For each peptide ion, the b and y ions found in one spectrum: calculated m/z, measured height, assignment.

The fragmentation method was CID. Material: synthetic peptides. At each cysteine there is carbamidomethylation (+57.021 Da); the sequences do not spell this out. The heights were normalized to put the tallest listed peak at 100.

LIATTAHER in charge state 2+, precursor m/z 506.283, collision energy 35
175.119 (10) (y1)
227.175 (23) (b2)
256.632 (1) (y4(2+))
298.213 (9) (b3)
304.162 (6) (y2)
307.156 (3) (y5(2+))
354.706 (1) (b7(2+))
357.680 (9) (y6(2+))
393.199 (84) (y7(2+))
399.260 (6) (b4)
441.220 (18) (y3)
449.741 (20) (y8(2+))
512.258 (6) (y4)
571.345 (1) (b6)
613.305 (24) (y5)
708.404 (5) (b7)
714.353 (28) (y6)
785.390 (100) (y7)
837.446 (9) (b8)
898.474 (2) (y8)

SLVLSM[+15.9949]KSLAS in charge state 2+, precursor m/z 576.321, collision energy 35
177.087 (3) (y2)
201.123 (4) (b2)
300.192 (12) (b3)
413.276 (8) (b4)
426.728 (1) (y8(2+))
431.739 (2) (b8(2+))
476.263 (14) (y9(2+))
488.281 (15) (b9(2+))
500.308 (5) (b5)
505.298 (4) (y5)
523.799 (100) (b10(2+))
647.343 (4) (b6)
652.333 (4) (y6)
739.365 (15) (y7)
775.438 (2) (b7)
852.450 (14) (y8)
862.470 (5) (b8)
951.518 (4) (y9)
975.554 (29) (b9)
1046.591 (2) (b10)

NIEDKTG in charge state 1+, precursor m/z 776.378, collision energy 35
228.134 (10) (b2)
305.182 (10) (y3)
357.177 (23) (b3)
420.209 (24) (y4)
472.204 (36) (b4)
549.251 (21) (y5)
600.299 (41) (b5)
662.336 (6) (y6)
701.346 (100) (b6)

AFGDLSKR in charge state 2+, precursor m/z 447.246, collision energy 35
175.119 (6) (y1)
219.113 (19) (b2)
252.169 (4) (y4(2+))
276.134 (5) (b3)
303.214 (3) (y2)
309.682 (3) (y5(2+))
338.193 (51) (y6(2+))
390.246 (18) (y3)
391.161 (13) (b4)
411.727 (53) (y7(2+))
503.330 (25) (y4)
504.245 (10) (b5)
591.277 (2) (b6)
618.357 (8) (y5)
675.378 (100) (y6)
719.372 (1) (b7)
822.447 (1) (y7)

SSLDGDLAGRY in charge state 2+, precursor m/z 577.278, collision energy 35
175.071 (5) (b2)
182.081 (11) (y1)
288.155 (5) (b3)
338.182 (10) (y2)
395.204 (100) (y3)
403.182 (29) (b4)
460.204 (6) (b5)
466.241 (86) (y4)
486.741 (73) (b10(2+))
490.246 (66) (y9(2+))
533.762 (6) (y10(2+))
579.325 (1) (y5)
688.315 (24) (b7)
694.352 (18) (y6)
751.373 (67) (y7)
759.352 (32) (b8)
816.373 (4) (b9)
866.400 (64) (y8)
972.474 (32) (b10)
979.484 (16) (y9)

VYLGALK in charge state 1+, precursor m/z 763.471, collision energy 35
260.197 (24) (y2)
263.139 (74) (b2)
331.234 (9) (y3)
376.223 (62) (b3)
388.255 (25) (y4)
433.245 (12) (b4)
501.340 (52) (y5)
504.282 (100) (b5)
617.366 (2) (b6)
664.403 (8) (y6)

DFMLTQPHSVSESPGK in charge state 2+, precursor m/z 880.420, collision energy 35
263.103 (4) (b2)
301.187 (5) (y3)
388.219 (11) (y4)
394.143 (16) (b3)
464.230 (3) (y9(2+))
507.227 (11) (b4)
512.757 (4) (y10(2+))
517.262 (4) (y5)
604.294 (12) (y6)
608.275 (11) (b5)
627.310 (7) (y12(2+))
683.852 (14) (y13(2+))
686.814 (1) (b12(2+))
703.362 (4) (y7)
736.333 (8) (b6)
749.372 (28) (y14(2+))
778.856 (2) (b14(2+))
790.394 (18) (y8)
807.367 (3) (b15(2+))
822.906 (25) (y15(2+))
833.386 (2) (b7)
927.453 (9) (y9)
970.445 (8) (b8)
1024.506 (100) (y10)
1057.477 (3) (b9)
1152.564 (12) (y11)
1156.546 (6) (b10)
1243.578 (2) (b11)
1253.612 (25) (y12)
1366.696 (5) (y13)
1372.620 (11) (b12)
1459.652 (15) (b13)
1497.737 (2) (y14)

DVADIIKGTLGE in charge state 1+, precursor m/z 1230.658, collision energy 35
401.167 (22) (b4)
514.251 (56) (b5)
604.330 (73) (y6)
627.335 (67) (b6)
717.414 (36) (y7)
755.430 (11) (b7)
812.451 (60) (b8)
830.498 (43) (y8)
913.499 (57) (b9)
945.525 (12) (y9)
1016.562 (16) (y10)
1026.583 (100) (b10)
1083.604 (57) (b11)
1115.631 (42) (y11)